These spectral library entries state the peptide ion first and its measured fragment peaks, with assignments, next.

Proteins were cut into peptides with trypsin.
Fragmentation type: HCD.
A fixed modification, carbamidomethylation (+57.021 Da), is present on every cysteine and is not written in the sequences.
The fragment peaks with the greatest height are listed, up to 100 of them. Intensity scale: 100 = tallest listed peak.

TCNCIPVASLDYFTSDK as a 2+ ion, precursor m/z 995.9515
169.134:2(PV-CO internal) 197.129:2(PV internal) 227.049:3
234.092:3(a2+) 246.129:1 247.087:2(CN-CO internal)
262.086:27(b2+) 262.141:2(y2+) 268.167:3(PVA internal)
275.081:14(CN internal) 284.161:2 285.120:1
292.107:1 297.155:3 330.148:2
344.103:2 349.171:3(y3+) 355.197:2(PVAS internal)
372.097:3 376.129:10(b3+) 388.165:5(NCI internal)
393.155:15 426.176:1 427.145:2
435.110:3(CNC internal) 444.190:2 445.151:26
450.215:6(y4+) 457.191:1 467.229:1
485.181:1 489.214:1 508.165:7(a4+)
513.212:4 518.150:1(b4-H2O+) 519.135:2(b4-NH3+)
523.199:1 530.236:4 536.160:27(b4+)
538.158:2 540.225:3 541.210:4
558.235:9 565.297:2 583.309:7(PVASLD internal)
597.288:9(y5+) 604.225:5 608.274:1
614.206:1 621.248:5(a5+) 631.237:2(b5-H2O+)
632.221:3(b5-NH3+) 649.242:4(b5+) 671.839:1(y12++)
718.376:2 728.358:1 746.378:2
760.352:13(y6+) 760.512:1 865.456:1
875.380:8(y7+) 876.398:3 893.443:3
976.485:2 977.502:1 988.474:4(y8+)
1075.491:10(y9+) 1146.531:12(y10+) 1196.555:4
1245.600:4(y11+) 1306.641:1 1324.642:5(y12-H2O+)
1326.658:2 1342.655:100(y12+) 1343.089:1
1455.731:7(y13+) 1615.769:2(y14+) 1616.778:2(y14+ iso1)
1729.819:3(y15+)
Match probability: 99%

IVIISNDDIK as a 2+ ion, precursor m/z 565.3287
120.081:27 129.103:39(y1-H2O+) 130.087:20(y1-NH3+)
136.076:23 145.061:3 147.113:37(y1+)
157.097:4 159.092:3 166.061:13
171.078:4 173.129:16(IS-CO internal) 175.119:12
178.054:4 183.113:13(IS-H2O internal) 183.151:4
185.165:100(a2+) 189.088:3 197.129:4
199.181:25(II-CO internal) 200.141:12 201.124:16(IS internal)
202.083:6(SN internal) 204.135:4 209.140:5
211.108:5 213.134:3 213.160:75(b2+)
215.140:4 216.099:6 217.082:4
220.110:8 223.155:8 225.125:3
227.177:11(II internal) 228.135:23 230.079:3(ND internal)
237.136:21 239.114:5 242.187:3(y2-H2O+)
249.159:4 251.104:3 251.151:7
260.198:28(y2+) 272.134:4 277.156:3
286.145:3 288.204:8 296.199:4(IIS-H2O internal)
312.157:8 314.207:4(IIS internal) 317.110:3(SND internal)
322.189:3 326.245:10(b3+) 330.167:6
338.183:4 341.218:3 345.103:4(NDD internal)
375.225:6(y3+) 402.222:3 415.114:4
416.265:4 432.138:18(SNDD internal) 461.268:4
487.300:7 490.254:5(y4+) 492.272:3
500.996:3 520.239:3 530.257:4
543.279:3 545.217:12 550.333:4
558.338:15 604.297:10(y5+) 623.266:4
633.321:4 641.282:3 658.311:11
663.322:3 667.333:4 676.361:8
687.382:19 691.328:56(y6+) 712.364:5
756.424:6 789.455:10 800.467:10
802.473:6 804.412:49(y7+) 843.451:6
877.441:3 878.413:4 886.476:4
902.526:4 915.563:3 917.498:72(y8+)
929.504:12 1015.492:3 1016.553:20
1029.511:5
Match probability: 99%

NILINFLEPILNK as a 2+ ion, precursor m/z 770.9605
155.118:11 164.506:7 183.113:9
199.180:13 200.140:100(a2+) 201.124:30
228.135:71(b2+) 229.119:20 235.358:8
261.157:20(y2+) 262.117:34(NF internal) 322.187:12
341.218:58(b3+) 374.242:13(y3+) 375.203:16(INF internal)
376.186:12 451.232:18 488.286:8(LINF internal)
566.259:11 566.367:10 568.347:9(b5+)
584.379:57(y5+) 603.324:10 713.420:13(y6+)
793.386:25 826.496:13(y7+) 827.510:11
940.453:75 974.569:10 1053.539:27
1087.613:26(y9+) 1150.565:14 1167.590:38
1200.698:21(y10+) 1201.723:9 1314.736:12
1463.987:8
Match probability: 99%

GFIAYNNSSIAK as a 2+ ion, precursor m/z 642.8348
136.076:79(Y immonium) 143.119:9 147.113:71(y1+)
157.134:16 159.092:12 169.097:12
169.134:18 171.077:12 173.094:9
173.129:15 175.121:34 177.103:85(a2+)
183.113:13 185.093:16 185.129:13
186.124:22 188.075:20 197.093:11
197.129:17 199.180:32 200.140:15(y2-H2O+)
201.088:8 201.124:30(y2-NH3+) 204.134:46
205.097:56(b2+) 207.112:9 210.006:12
212.104:8 212.140:52 214.119:31
214.157:8 215.140:23 216.098:9
218.151:20(y2+) 219.150:83 226.119:13
227.176:14 228.135:13 229.119:9
233.096:63 234.146:14 243.135:20
247.145:21 261.090:79 261.156:19
266.186:45 278.116:9 284.166:9
287.172:13 305.184:52 318.182:49(b3+)
322.188:19 331.235:9(y3+) 374.173:8
389.218:12(b4+) 406.229:9 408.224:9
422.084:13 440.214:22(y8-NH3++) 457.243:11
505.297:13(y5+) 523.257:9 543.357:8
548.220:9 619.342:12(y6+) 625.216:13
653.326:39 659.347:27 698.333:8
716.359:8(y7-NH3+) 724.306:8 733.388:46(y7+)
738.340:33 742.317:9 758.417:14
764.384:8 782.369:49 837.416:15
839.384:9 842.399:9 857.455:14
893.406:14 896.445:80(y8+) 907.439:8
911.413:87 938.459:24 939.444:10
943.446:11 944.472:8 950.452:10(y9-NH3+)
967.485:100(y9+) 972.465:16 973.501:9
1024.498:70 1039.503:58 1057.493:13
1071.532:14 1072.563:8 1080.574:15(y10+)
1153.525:10
Match probability: 99%